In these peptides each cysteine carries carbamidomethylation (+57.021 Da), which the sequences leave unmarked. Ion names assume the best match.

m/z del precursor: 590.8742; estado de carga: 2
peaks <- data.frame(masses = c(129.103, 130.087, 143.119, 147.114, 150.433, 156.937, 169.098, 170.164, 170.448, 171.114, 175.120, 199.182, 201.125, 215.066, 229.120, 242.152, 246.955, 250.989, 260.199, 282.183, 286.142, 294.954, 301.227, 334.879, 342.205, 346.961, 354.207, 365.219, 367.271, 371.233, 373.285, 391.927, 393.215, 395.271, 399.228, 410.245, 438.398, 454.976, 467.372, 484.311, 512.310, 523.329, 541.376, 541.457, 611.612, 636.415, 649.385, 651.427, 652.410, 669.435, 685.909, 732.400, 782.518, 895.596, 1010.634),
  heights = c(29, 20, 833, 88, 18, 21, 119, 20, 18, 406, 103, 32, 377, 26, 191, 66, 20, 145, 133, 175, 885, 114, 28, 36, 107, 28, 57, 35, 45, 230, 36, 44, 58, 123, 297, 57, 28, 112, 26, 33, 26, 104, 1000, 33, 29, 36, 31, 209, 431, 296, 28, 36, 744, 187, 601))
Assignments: y1 = 147.11; y2 = 260.20; y3 = 373.29; y5 = 541.38; y6 = 669.44; y7 = 782.52; y8 = 895.60; y9 = 1010.63; b2 = 171.11; b3 = 286.14; b4 = 399.23; b5 = 512.31; y1-H2O = 129.10; y1-NH3 = 130.09; y6-NH3 = 652.41; a2 = 143.12; a4 = 371.23; internal PA = 169.10; internal ID-CO = 201.13; internal ID = 229.12; internal LQ = 242.15; internal PAI = 282.18; internal IDI = 342.21; internal PAII = 395.27; internal LQPA = 410.25
Ranked matches:
1) GIDILQPAIIK (near certain)
PTMs: none
Theoretical neutral mass: 1179.7227 Da
Error: +9.4 ppm
Intensity explained: 83%
Bond coverage: 8 of 10
Taxon: Homo sapiens

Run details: This one is from Homo sapiens. Fragmentation type: HCD.